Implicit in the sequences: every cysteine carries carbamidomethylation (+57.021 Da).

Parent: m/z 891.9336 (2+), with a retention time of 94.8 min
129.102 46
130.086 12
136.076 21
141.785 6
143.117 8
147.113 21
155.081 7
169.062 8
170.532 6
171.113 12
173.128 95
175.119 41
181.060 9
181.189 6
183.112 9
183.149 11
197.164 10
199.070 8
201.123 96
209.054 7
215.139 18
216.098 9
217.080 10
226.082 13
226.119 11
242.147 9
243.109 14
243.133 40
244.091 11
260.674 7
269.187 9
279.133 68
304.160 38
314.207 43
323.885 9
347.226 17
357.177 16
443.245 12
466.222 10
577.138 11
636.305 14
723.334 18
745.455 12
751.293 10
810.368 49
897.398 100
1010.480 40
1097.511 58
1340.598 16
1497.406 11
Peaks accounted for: 147.113 is y1; 347.226 is y3; 636.305 is y5; 723.334 is y6; 810.368 is y7; 897.398 is y8; 1010.480 is y9; 1097.511 is y10; 201.123 is b2; 314.207 is b3; 443.245 is b4; 129.102 is y1-H2O; 130.086 is y1-NH3; 183.112 is b2-H2O; 173.128 is a2; 199.070 is internal ES-H2O; 215.139 is internal LE-CO; 216.098 is internal QS; 217.080 is internal ES; 226.082 is internal EN-H2O; 243.109 is internal NQ; 243.133 is internal LE; 244.091 is internal EN; 357.177 is internal LEN
Rank 1: SLLENQSLSSSCESLK selected as M+1 - 80%; SLLEN(deam)QSLSSSCESLK - 5%
Protein: Golgin subfamily B member 1 (GOLGB1, Q14789)
Location: 1558-1573
Taxon: Homo sapiens
Observed mass: 1781.853 Da (M+1 peak)

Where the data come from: This sample is of Homo sapiens origin. Recorded for this sample: material: colon mucosa biopsy; clinical group: rheumatoid arthritis, gastrointestinal healthy; method: label-free LC-MS/MS, Q Exactive Plus, positive DDA. Protein cleavage by trypsin. Fragmentation mode: HCD.